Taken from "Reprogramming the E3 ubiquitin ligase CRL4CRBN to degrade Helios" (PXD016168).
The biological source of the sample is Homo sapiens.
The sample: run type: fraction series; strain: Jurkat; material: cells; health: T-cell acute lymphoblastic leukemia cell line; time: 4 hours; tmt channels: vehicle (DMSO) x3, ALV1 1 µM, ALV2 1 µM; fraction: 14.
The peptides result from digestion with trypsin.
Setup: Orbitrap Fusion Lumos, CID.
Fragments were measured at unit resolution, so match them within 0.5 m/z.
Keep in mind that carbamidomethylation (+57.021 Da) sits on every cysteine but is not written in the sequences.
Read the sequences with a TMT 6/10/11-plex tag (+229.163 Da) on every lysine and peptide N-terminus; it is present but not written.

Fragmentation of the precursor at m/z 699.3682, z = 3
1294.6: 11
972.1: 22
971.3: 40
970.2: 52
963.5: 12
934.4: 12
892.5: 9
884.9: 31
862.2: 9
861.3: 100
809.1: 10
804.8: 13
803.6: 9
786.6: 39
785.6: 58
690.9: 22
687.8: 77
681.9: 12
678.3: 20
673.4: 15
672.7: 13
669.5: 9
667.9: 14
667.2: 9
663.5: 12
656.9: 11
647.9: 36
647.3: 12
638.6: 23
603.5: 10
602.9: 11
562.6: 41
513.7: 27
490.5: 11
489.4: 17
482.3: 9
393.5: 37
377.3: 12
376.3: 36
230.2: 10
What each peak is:
y(1) +K	376.3
y(2) +L	489.4
y(5) +PAQ	785.6
y(5)^2	393.5
y(9)^2	602.9
b(6)	892.5
b(7) +A	963.5
b(7)^2	482.3
b(8)^2 +C	562.6
b(13)^2	804.8
b(14)^2 +L	861.3
b(4)-H2O	678.3
b(8)-H3PO4^2	513.7
b(10)-H2O^2	647.3
precursor-H3PO4^3	667.2
y(1) iso1	377.3
Proposed peptides: {"TPST[Phospho]PVACSTPAQLK": 0.30, "T[Phospho]PSTPVACSTPAQLK": 0.25, "TPS[Phospho]TPVACSTPAQLK": 0.25}
The doubt is over which residue is modified.